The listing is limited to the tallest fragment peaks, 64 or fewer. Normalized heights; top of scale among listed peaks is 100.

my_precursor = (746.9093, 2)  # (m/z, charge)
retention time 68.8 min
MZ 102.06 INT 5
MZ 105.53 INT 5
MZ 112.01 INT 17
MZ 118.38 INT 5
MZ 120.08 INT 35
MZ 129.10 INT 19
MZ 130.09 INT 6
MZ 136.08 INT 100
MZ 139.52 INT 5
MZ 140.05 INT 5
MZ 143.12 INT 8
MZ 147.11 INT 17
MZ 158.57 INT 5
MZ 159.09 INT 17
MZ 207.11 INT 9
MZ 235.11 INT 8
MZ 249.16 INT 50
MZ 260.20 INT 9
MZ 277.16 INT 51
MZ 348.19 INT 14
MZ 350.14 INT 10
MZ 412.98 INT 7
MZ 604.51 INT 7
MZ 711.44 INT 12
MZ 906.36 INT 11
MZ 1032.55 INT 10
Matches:
* LYALYADYFILK	fairly high, 90%
Mods: none; Elemental formula: C76H109N13O18; Monoisotopic mass: 1491.8014 Da; Precursor mass error: +1.8 ppm; Matched intensity: 76%; Backbone bonds with an ion: 5 of 11; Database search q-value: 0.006
Peaks accounted for:
120.08,imm F
129.10,y1-H2O
130.09,y1-NH3
136.08,imm Y
147.11,y1
207.11,internal-YA-CO
235.11,internal-YA
249.16,a2
260.20,y2
277.16,b2
348.19,b3
350.14,internal-YAD
1032.55,y8

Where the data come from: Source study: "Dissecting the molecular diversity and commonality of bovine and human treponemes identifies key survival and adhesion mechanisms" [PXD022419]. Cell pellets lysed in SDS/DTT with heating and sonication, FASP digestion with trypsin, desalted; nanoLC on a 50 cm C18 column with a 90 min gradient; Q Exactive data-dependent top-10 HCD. Recorded for this sample: organism: Treponema pedis; material: cell pellet. enzyme=trypsin. For these measurements the instrument was Q Exactive.